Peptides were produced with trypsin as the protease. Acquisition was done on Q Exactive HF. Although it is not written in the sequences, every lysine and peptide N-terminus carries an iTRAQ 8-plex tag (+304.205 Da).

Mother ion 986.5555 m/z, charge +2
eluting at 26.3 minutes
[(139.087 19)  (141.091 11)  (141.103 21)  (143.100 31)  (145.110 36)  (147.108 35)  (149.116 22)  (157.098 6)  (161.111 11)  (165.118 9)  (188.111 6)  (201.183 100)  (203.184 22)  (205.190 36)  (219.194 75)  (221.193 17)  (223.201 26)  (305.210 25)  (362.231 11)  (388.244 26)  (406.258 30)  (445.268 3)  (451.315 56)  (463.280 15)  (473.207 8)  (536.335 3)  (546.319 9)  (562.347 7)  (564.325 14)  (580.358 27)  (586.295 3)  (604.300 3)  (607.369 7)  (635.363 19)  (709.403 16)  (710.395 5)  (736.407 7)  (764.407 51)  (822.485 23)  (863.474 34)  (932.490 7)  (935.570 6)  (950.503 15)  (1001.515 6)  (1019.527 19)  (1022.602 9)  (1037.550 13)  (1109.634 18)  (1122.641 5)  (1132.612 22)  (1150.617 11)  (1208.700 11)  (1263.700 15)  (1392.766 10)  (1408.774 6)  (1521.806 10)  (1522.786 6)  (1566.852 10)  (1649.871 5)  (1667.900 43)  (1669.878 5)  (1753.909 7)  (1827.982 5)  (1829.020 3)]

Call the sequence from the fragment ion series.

Given a precursor m/z of 986.5555 and a charge of 2+, the neutral mass equals 1971.096 Da.

The y ladder begins at 19.018 (water plus a proton) and is read from the C-terminus:
y1 451.315: +432.297 = K(+304.21)
y2 580.358: +129.043 = E
y3 709.403: +129.045 = E
y4 822.485: +113.082 = L/I
y5 935.570: +113.085 = L/I
y6 1022.602: +87.032 = S
y7 1109.634: +87.032 = S
y8 1208.700: +99.066 = V
y10 1408.774: +200.074 = tentatively A + E, or C + P, order unknown
y12 1566.852: +158.078 = tentatively A + S, or G + T, order unknown
Between the last y ion and the whole peptide (MH+): 405.25 = T with the terminal +304.21

b series, read from the N-terminus, beginning at a proton (1.007):
b1 406.258: +405.251 = T with the terminal +304.21
b2 463.280: +57.022 = G
b3 564.325: +101.045 = T
b4 635.363: +71.038 = A
b5 764.407: +129.044 = E
b6 863.474: +99.067 = V
b7 950.503: +87.029 = S
b8 1037.550: +87.047 = S
b9 1150.617: +113.067 = L/I
b10 1263.700: +113.083 = L/I
From the last b ion to the whole peptide (MH+, less water): 690.39 = a gap, left open

With a calculated mass of 1971.099 Da, TGTAEVSSILEEK is the matched peptide. The mass differences alone cannot distinguish L from I.

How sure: confident, 99%
Labelled peaks:
451.315 y(1)
580.358 y(2)
709.403 y(3)
822.485 y(4)
935.570 y(5)
1022.602 y(6)
1109.634 y(7)
1208.700 y(8)
1408.774 y(10)
1566.852 y(12)
406.258 b(1)
463.280 b(2)
564.325 b(3)
635.363 b(4)
764.407 b(5)
863.474 b(6)
950.503 b(7)
1037.550 b(8)
1150.617 b(9)
1263.700 b(10)
1392.766 b(11)
1521.806 b(12)
562.347 y(2)-H2O
445.268 b(2)-H2O
546.319 b(3)-H2O
932.490 b(7)-H2O
1019.527 b(8)-H2O
1132.612 b(9)-H2O
536.335 a(3)
607.369 a(4)
736.407 a(5)
305.210 intact tag